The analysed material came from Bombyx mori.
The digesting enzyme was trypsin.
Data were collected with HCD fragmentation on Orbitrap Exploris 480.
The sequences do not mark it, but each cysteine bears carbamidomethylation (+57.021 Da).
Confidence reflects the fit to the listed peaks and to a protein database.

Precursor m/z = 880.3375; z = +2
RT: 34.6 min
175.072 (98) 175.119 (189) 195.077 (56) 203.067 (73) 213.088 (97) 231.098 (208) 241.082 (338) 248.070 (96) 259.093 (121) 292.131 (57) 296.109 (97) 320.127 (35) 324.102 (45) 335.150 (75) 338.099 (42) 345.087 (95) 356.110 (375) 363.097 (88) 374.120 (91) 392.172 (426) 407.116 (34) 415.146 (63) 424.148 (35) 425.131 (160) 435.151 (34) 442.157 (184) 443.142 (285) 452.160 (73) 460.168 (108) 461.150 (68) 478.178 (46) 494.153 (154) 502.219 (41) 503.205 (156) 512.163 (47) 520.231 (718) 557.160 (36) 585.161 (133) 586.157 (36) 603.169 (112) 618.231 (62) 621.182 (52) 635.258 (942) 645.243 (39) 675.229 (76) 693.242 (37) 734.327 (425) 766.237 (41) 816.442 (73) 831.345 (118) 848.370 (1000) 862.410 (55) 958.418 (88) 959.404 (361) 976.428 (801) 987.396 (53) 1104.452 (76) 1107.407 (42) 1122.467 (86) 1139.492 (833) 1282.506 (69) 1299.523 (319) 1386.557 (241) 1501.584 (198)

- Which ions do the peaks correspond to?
  175.119 is y1 | 335.150 is y2 | 392.172 is y3 | 520.231 is y4 | 635.258 is y5 | 734.327 is y6 | 848.370 is y7 | 976.428 is y8 | 1139.492 is y9 | 1299.523 is y10 | 1386.557 is y11 | 1501.584 is y12 | 259.093 is b2 | 374.120 is b3 | 461.150 is b4 | 621.182 is b5 | 502.219 is y4-H2O | 503.205 is y4-NH3 | 618.231 is y5-NH3 | 831.345 is y7-NH3 | 958.418 is y8-H2O | 959.404 is y8-NH3 | 1122.467 is y9-NH3 | 1282.506 is y10-NH3 | 241.082 is b2-H2O | 356.110 is b3-H2O | 443.142 is b4-H2O | 603.169 is b5-H2O | 766.237 is b6-H2O | 1107.407 is b9-H2O | 231.098 is a2 | 175.072 is int. DS-CO | 203.067 is int. DS | 248.070 is int. SC | 292.131 is int. YQ | 296.109 is int. CY-CO | 324.102 is int. CY | 345.087 is int. DSC-H2O | 363.097 is int. DSC | 452.160 is int. CYQ

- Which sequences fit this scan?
  EEDSCYQNVDQGCR
Posterior probability: 99%
Lower-ranked matches: none

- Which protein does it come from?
  Ferritin (732949, Q1HQ02), residues 18 to 31 (not unique: other genes encoding it, 1).

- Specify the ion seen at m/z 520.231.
  At m/z 520.231 the ion is y4, which denotes the last 4 residues (QGCR), charge 1+.